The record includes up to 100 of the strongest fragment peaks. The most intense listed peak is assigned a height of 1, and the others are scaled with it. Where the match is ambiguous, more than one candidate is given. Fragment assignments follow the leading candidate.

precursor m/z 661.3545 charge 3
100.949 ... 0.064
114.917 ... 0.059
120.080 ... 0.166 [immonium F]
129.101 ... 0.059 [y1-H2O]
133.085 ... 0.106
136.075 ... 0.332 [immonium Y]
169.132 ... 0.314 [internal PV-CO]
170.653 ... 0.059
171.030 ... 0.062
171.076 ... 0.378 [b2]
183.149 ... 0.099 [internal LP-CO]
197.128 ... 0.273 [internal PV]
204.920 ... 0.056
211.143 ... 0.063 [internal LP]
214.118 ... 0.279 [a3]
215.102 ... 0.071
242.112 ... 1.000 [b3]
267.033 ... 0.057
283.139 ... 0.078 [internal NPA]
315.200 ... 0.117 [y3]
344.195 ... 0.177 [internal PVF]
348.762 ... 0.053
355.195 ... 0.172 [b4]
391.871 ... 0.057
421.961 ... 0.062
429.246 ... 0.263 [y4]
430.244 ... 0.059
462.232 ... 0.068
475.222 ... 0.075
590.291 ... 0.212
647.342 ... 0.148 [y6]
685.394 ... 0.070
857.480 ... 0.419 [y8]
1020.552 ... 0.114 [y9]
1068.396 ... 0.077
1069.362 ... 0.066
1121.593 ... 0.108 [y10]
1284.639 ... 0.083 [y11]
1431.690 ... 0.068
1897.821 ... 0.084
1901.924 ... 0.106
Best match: (+42.01)-AGALPVFYTYPLAFNPAK
Confidence: firm, 99%
Lower-ranked matches: none
Mods: acetylation on the N-terminus
Precursor mass error: +3.4 ppm
Precursor neutral mass: 1981.042 Da

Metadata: The material is from Marchantia polymorpha. The sample: run type: fraction series; material: thallus with rhizoids; pooled conditions: Tak-1, Tak-2, Mpfer-1, Mpmri-1; extract: strong cation exchange fractionation; fraction: SCX fraction 6. Digestion protease: trypsin. Fragmentation was carried out by HCD, with Q Exactive Plus as the instrument.